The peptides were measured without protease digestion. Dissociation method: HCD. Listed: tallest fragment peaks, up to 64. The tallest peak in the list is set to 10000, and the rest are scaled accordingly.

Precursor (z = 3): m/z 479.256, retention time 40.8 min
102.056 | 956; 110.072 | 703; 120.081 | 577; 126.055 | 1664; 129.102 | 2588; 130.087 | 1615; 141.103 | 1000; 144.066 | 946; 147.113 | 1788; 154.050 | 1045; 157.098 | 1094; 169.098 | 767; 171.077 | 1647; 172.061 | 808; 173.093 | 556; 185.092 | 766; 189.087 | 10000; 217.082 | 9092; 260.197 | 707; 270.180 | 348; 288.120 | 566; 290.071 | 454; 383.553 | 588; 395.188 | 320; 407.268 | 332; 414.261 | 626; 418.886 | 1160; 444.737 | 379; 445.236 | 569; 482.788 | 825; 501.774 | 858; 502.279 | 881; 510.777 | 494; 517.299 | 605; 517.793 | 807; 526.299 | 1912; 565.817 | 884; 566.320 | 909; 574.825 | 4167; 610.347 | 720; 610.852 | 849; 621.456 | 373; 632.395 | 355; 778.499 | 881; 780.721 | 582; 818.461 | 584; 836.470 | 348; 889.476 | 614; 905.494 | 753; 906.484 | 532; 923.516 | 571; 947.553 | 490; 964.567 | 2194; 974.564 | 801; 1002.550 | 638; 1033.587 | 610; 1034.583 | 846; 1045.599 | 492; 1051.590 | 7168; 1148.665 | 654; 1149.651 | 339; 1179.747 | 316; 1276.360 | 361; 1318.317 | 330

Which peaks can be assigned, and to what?
  147.11 y1
  260.20 y2
  407.27 y3
  778.50 y6
  964.57 y8
  482.79 y8^2
  1051.59 y9
  526.30 y9^2
  574.83 y10^2
  383.55 y10^3
  610.35 y11^2
  217.08 b2
  288.12 b3
  129.10 y1-H2O
  130.09 y1-NH3
  1033.59 y9-H2O
  1034.58 y9-NH3
  517.30 y9-H2O^2
  517.79 y9-NH3^2
  565.82 y10-H2O^2
  566.32 y10-NH3^2
  189.09 a2
  141.10 int AP-CO
  157.10 int PS-CO
  169.10 int AP
  185.09 int PS
  102.06 immonium E
  120.08 immonium F
  610.85 y11^2 isotope

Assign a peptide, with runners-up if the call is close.
  SEAPSGESRKFLK | 99%